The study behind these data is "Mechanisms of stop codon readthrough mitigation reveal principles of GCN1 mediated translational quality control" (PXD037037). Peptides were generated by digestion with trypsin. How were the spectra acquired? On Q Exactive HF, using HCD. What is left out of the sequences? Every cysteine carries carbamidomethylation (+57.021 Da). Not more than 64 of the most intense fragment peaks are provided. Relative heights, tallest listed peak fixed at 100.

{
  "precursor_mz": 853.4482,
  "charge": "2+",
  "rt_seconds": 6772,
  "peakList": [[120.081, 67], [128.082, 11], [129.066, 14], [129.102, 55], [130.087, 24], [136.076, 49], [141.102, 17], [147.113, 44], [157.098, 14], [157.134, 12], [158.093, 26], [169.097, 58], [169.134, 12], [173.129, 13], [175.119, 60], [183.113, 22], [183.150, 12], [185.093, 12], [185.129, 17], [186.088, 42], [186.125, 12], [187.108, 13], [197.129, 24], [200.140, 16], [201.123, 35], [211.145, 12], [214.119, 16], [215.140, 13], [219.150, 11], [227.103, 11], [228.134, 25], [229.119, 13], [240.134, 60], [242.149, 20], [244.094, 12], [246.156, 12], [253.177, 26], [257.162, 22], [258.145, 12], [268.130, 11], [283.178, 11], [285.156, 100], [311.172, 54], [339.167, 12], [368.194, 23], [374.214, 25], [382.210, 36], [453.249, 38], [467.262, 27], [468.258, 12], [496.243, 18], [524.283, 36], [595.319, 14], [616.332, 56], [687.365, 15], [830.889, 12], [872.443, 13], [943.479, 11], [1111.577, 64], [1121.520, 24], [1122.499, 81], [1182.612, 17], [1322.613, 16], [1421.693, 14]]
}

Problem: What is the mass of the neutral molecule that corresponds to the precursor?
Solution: That works out to 1704.882 Da: (m/z − 1.00728) × 2.

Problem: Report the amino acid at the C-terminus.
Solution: Lysine, symbol K.

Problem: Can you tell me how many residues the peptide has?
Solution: 21 residues.

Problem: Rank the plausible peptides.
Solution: APAAAAAAPAAGGAAPAAETK
Est. probability: 99%

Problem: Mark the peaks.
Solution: 147.113 [y1], 616.332 [y6], 687.365 [y7], 872.443 [y10], 943.479 [y11], 1111.577 [y13], 1182.612 [y14], 169.097 [b2], 240.134 [b3], 311.172 [b4], 382.210 [b5], 453.249 [b6], 524.283 [b7], 595.319 [b8], 129.102 [y1-H2O], 130.087 [y1-NH3], 141.102 [a2], 283.178 [a4], 186.088 [int(AGG)], 214.119 [int(AAA)], 285.156 [int(AAAA)]

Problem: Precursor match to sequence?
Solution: Calc. m/z 853.4470, error +1.4 ppm.

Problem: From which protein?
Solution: Large ribosomal subunit protein P1 (rplp-1, P91913, Caenorhabditis elegans), residues 72 to 92.

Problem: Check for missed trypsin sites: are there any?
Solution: It has none.

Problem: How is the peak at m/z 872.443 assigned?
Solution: It is y10 at m/z 872.443: the last 10 residues (GGAAPAAETK), charge 1+.